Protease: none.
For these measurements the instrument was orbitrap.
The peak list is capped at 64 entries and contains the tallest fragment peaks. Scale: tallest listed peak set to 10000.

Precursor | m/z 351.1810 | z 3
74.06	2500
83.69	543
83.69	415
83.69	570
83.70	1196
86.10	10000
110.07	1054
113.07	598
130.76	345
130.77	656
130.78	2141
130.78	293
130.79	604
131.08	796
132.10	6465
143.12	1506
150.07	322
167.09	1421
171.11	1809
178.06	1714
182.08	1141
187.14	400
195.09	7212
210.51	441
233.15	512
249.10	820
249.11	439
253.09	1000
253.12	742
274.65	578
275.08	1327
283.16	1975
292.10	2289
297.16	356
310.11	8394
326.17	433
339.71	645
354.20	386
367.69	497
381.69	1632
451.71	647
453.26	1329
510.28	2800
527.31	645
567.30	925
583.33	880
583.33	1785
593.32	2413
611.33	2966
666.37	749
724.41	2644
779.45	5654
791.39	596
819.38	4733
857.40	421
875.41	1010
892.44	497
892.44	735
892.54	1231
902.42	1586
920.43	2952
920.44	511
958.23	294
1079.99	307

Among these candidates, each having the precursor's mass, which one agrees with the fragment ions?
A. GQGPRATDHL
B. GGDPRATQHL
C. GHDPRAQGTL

C fits best.

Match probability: 0.99
Fragment annotation: 132.10 [y1]; 233.15 [y2]; 195.09 [b2]; 310.11 [b3]; 381.69 [b7^2+]; 819.38 [b8]; 920.43 [b9]; 724.41 [y7-18]; 292.10 [b3-18]; 902.42 [b9-18]; 451.71 [b9-18^2+]; 167.09 [a2]; 791.39 [a8]; 892.44 [a9]; 253.09 [int(HD)]; 453.26 [int(PRAQ)]; 510.28 [int(PRAQG)]; 611.33 [int(PRAQGT)]; 74.06 [immonium T]; 86.10 [immonium L/I]; 110.07 [immonium H]